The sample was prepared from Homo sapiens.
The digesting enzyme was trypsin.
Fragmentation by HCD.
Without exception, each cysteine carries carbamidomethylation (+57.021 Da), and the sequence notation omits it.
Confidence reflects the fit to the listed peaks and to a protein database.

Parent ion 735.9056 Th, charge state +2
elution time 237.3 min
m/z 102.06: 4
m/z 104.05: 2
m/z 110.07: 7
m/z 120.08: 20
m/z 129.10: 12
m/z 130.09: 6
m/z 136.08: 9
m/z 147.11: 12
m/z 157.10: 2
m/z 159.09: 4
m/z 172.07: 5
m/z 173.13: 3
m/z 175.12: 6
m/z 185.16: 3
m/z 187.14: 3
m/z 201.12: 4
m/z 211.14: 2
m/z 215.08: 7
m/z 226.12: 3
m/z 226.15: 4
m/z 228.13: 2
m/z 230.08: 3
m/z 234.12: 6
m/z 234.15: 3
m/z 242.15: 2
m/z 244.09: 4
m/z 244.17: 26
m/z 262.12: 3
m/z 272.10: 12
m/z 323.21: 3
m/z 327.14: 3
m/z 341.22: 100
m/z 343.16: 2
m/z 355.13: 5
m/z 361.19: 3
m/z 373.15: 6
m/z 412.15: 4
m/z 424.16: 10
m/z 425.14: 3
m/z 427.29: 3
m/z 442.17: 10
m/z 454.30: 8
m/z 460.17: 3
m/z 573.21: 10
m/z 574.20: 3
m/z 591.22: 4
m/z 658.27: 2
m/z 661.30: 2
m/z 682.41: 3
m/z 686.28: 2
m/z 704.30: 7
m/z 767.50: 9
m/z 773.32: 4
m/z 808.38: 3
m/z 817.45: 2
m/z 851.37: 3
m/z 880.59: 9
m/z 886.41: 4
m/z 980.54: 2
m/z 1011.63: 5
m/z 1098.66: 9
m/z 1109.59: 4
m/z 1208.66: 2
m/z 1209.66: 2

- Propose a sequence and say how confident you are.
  {"[Carbamyl]-GNGTSMISLIIPPK": "99%"}

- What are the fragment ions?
  104.05 immonium M, 129.10 y1-H2O, 130.09 y1-NH3, 147.11 y1, 172.07 NG internal, 173.13 IS-CO internal, 201.12 IS internal, 211.14 IP internal, 215.08 b2, 226.15 y2-H2O, 244.17 y2, 272.10 b3, 323.21 y3-H2O, 341.22 y3, 355.13 b4-H2O, 373.15 b4, 427.29 ISLI internal, 442.17 b5-H2O, 454.30 y4, 460.17 b5, 573.21 b6-H2O, 591.22 b6, 704.30 b7, 767.50 y7, 773.32 b8-H2O, 880.59 y8, 886.41 b9-H2O, 1011.63 y9, 1098.66 y10